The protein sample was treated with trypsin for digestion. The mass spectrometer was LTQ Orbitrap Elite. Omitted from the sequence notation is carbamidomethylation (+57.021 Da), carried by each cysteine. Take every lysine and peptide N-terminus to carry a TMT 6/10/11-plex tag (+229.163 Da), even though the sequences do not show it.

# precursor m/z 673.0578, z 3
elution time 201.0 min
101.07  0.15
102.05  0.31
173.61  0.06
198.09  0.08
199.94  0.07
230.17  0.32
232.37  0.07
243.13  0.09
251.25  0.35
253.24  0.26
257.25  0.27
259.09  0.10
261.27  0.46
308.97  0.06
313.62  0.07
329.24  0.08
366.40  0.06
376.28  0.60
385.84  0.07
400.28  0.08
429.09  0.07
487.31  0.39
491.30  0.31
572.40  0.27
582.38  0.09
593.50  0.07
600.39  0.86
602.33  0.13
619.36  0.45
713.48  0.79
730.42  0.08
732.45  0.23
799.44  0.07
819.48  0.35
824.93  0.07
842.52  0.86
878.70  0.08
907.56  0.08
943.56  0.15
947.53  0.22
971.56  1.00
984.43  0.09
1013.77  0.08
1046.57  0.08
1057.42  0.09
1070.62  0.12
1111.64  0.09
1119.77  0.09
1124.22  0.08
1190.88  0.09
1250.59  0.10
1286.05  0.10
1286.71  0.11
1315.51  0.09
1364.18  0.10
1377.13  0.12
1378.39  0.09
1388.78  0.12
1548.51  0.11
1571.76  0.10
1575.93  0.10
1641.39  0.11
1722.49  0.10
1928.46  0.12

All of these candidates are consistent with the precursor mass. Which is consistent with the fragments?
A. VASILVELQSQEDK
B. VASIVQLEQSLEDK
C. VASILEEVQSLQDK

Answer: C

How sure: high
Fragment assignments: imm Q 101.07 | imm E 102.05 | cleaved tag 230.17 | internal LE 243.13 | internal EE 259.09 | b1 329.24 | y1 376.28 | b2 400.28 | b3 487.31 | y2 491.30 | a4 572.40 | b4-H2O 582.38 | b4 600.39 | y3-NH3 602.33 | y3 619.36 | b5 713.48 | y4 732.45 | y5 819.48 | b6 842.52 | y6 947.53 | b7 971.56 | b8 1070.62